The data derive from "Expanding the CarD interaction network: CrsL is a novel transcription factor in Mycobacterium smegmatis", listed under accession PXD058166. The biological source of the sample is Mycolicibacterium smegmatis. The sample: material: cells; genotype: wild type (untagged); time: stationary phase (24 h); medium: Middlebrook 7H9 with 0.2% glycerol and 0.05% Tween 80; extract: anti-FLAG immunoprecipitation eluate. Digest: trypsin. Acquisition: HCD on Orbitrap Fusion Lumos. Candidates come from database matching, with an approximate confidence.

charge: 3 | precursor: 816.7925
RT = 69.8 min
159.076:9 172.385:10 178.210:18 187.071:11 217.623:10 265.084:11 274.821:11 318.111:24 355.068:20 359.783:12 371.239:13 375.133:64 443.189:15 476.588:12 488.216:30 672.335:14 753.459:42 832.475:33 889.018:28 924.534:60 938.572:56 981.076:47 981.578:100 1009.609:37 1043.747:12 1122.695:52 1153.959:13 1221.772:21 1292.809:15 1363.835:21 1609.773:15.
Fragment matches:
371.239  y3 +PVR
753.459  y7
938.572  y9 +GK
1009.609  y10 +A
1122.695  y11 +L
1221.772  y12 +V
1292.809  y13 +A
1363.835  y14 +A
832.475  y17(2+) +DNA
889.018  y18(2+) +I
924.534  y19(2+) +A
981.076  y20(2+) +L
187.071  b2 +DA
318.111  b3 +M
375.133  b4 +G
488.216  b5 +I
672.335  b7 +LA
159.076  a2
981.578  y20(2+) iso1
Proposed sequence: DAMGILAIDNAAAVLAGKPALTPVR
Probability correct: 0.99
Modified residues: none
Molecular formula: C108H186N30O32S
Matched intensity: 81%
Bonds covered: 15 of 24
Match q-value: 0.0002
Protein: D-isomer specific 2-hydroxyacid dehydrogenase NAD-binding protein (MSMEI_2469, I7G083)
Protein's organism: Mycolicibacterium smegmatis
Order not fixed by the main ion series: D1-A2, D9-A11, G17-K18, P19-T22, P23-R25